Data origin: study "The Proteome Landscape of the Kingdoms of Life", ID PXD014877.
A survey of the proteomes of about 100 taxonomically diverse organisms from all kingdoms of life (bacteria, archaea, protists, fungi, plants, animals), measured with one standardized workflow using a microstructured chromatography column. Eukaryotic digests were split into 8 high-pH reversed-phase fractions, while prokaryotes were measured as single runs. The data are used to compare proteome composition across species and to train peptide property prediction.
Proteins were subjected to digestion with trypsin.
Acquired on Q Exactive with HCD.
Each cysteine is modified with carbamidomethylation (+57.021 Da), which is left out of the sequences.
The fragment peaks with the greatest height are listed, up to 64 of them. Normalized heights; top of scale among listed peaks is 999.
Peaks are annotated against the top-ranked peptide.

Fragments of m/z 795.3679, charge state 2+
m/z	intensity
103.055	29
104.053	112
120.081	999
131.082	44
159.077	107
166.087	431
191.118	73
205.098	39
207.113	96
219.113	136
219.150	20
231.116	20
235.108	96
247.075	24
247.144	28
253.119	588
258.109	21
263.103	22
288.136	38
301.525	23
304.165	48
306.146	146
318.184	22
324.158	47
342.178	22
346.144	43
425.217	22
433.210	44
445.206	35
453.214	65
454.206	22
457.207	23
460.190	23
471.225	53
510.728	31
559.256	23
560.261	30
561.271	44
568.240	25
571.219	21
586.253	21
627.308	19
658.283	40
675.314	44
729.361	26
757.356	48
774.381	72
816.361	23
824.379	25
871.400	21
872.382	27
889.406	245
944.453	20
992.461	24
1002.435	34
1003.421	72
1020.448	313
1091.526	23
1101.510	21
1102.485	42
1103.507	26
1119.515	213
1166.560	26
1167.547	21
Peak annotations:
104.053: imm M
120.081: imm F
131.082: int AS-CO
159.077: int AS
166.087: y1
191.118: int FA-CO
205.098: b2
219.113: int FA
219.150: int VF-CO
231.116: int MV
235.108: y2-H2O
247.075: int DM
247.144: int VF
253.119: y2
258.109: int EQ
304.165: b3
306.146: y3-H2O
318.184: int VFA
324.158: y3
342.178: int QNV
346.144: int VDM
433.210: b4
453.214: y4-H2O
457.207: int QNVD
460.190: int NVDM
471.225: y4
561.271: b5
658.283: b6-NH3
675.314: b6
757.356: b7-NH3
774.381: b7
816.361: y7
871.400: b8-H2O
872.382: b8-NH3
889.406: b8
1002.435: b9-H2O
1003.421: b9-NH3
1020.448: b9
1091.526: a10
1101.510: b10-H2O
1102.485: b10-NH3
1119.515: b10
Peptide call: FGVEQNVDMVFASF
How sure: secure
Molecular formula: C73H104N16O22S
Error: -1.2 ppm
Backbone bonds with an ion: 12 of 13